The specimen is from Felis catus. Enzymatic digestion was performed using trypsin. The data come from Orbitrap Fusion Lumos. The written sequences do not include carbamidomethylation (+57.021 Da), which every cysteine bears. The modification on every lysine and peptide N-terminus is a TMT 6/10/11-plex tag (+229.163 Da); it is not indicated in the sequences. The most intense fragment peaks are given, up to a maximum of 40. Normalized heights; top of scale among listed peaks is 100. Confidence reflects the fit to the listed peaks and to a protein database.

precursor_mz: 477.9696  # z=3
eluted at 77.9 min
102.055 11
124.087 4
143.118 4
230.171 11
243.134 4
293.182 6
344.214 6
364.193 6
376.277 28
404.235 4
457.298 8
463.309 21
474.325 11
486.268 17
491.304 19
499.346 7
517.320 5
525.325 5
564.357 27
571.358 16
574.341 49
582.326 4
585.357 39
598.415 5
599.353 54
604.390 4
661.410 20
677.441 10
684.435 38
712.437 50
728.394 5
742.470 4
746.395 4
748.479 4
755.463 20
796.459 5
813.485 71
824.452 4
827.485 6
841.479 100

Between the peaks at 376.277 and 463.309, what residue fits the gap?
The gap comes to 87.032. The residue that fits is serine (S), residue mass 87.032.

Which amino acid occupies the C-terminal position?
It is lysine (K).

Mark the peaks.
376.277	y1 +K
463.309	y2 +S
564.357	y3 +T
677.441	y4 +L
748.479	y5 +A
344.214	b1 +N
457.298	b2 +L
585.357	b3 +Q
755.463	b5 +VA
230.171	whole tag

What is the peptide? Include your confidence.
NLQVALTSK 0.99

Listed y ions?
y1, y2, y3, y4 and y5.

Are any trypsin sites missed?
No.